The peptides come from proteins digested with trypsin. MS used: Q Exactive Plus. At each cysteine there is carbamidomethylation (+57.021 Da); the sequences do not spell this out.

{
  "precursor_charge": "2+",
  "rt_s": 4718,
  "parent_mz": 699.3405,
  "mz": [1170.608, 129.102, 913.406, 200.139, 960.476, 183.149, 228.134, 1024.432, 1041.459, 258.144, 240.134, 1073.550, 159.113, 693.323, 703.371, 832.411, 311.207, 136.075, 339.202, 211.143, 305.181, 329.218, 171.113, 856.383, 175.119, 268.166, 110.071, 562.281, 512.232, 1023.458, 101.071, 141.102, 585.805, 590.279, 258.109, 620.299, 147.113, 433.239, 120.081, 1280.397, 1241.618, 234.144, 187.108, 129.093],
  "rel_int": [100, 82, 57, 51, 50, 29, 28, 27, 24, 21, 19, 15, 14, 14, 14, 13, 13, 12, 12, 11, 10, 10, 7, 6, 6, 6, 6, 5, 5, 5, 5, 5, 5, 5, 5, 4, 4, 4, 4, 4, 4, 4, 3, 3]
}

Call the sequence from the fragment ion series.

The neutral mass is 1396.666 Da for the 2+ precursor at m/z 699.3405.

Series: y; read from: C-terminus; start: water plus a proton (19.018):
y1 147.113: +128.095 = K
y2 234.144: +87.031 = S
y3 305.181: +71.037 = A
y4 433.239: +128.058 = Q
y5 562.281: +129.042 = E
y6 693.323: +131.042 = M
y7 856.383: +163.060 = Y
y8 913.406: +57.023 = G
y9 1041.459: +128.053 = Q
Spacing between the final y ion and MH+: 356.21 = a gap of unknown composition

From a start of one proton (1.007), the b ions read from the N-terminal end:
b2 171.113: +170.106 = a gap (could be A + V, or G + L/I, in either order)
b3 258.144: +87.031 = S

Joining the ladders at b 258.144 and y 1041.459: 99.08 = V

Putting the steps together: [gap 170.106]SVQGYMEQASK. This is not a full sequence.

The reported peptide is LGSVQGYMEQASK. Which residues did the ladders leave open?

170.106 Da is LG, whose residues add up to 170.106.
Its calculated mass is 1396.666 Da, and the precursor gives 1396.666.

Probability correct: 0.99
Fragment matches: y1 147.113, y2 234.144, y3 305.181, y4 433.239, y5 562.281, y6 693.323, y7 856.383, y8 913.406, y9 1041.459, b2 171.113, b3 258.144, y1-H2O 129.102, y9-H2O 1023.458, y9-NH3 1024.432, y9-H2O^2 512.232, b3-H2O 240.134, b4-H2O 339.202, Imm-Q 101.071, Imm-Y 136.075